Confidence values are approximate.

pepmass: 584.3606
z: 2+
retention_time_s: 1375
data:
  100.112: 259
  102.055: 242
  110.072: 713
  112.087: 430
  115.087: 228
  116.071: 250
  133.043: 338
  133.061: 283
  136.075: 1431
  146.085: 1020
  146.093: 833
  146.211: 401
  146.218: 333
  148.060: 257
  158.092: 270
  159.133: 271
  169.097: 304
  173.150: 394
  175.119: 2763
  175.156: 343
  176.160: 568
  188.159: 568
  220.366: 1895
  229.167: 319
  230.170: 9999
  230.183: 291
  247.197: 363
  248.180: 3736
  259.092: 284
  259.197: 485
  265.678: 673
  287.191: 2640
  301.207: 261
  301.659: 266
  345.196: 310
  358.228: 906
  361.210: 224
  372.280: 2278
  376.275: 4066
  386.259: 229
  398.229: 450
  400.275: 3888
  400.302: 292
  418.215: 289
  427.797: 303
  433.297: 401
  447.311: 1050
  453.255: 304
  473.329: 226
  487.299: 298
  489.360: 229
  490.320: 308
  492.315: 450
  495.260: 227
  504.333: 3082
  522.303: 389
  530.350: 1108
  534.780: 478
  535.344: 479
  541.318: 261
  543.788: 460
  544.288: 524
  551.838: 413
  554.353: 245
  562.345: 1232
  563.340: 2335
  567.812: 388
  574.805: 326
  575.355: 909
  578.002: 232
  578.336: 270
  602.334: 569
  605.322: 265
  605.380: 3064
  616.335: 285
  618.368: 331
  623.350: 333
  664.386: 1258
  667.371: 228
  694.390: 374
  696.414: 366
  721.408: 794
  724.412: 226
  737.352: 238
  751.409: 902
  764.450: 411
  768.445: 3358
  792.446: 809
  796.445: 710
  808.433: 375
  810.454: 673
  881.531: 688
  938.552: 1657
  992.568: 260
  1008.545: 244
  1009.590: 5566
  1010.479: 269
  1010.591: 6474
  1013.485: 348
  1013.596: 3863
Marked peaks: 136.075 -> Y immonium, 230.170 -> whole tag, 259.197 -> a1+, 287.191 -> b1+, 372.280 -> a2+, 376.275 -> y1+, 400.275 -> b2+, 447.311 -> y2+, 504.333 -> y3+, 535.344 -> a3+, 563.340 -> b3+, 575.355 -> precursor-H2O++, 605.380 -> y4+, 664.386 -> b4+, 721.408 -> b5+, 764.450 -> a6+, 768.445 -> y5+, 792.446 -> b6+, 881.531 -> y6+
Likeliest peptide: [+229.1629]-GIYTGAK[+229.1629]
Match confidence: confident, 99%
Modified residues: a TMT 6/10/11-plex tag on the N-terminus and a TMT 6/10/11-plex tag on K7; Intensity explained: 44%; Cleavages seen: 6 of 6; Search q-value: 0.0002; Protein match: maltose alpha-D-glucosyltransferase (treS, A0A6P1ZK20); Protein positions: 1103-1109; Taxon: Oceanidesulfovibrio marinus; Residues the ladder does not order: none

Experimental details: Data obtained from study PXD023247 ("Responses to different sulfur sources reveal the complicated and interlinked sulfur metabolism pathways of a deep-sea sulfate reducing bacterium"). Taxonomy: Oceanidesulfovibrio marinus. The sample: run type: fraction series; strain: CS1; material: cells. Proteins were subjected to digestion with trypsin. The fragmentation method was HCD, and the measurements were made on Q Exactive Plus.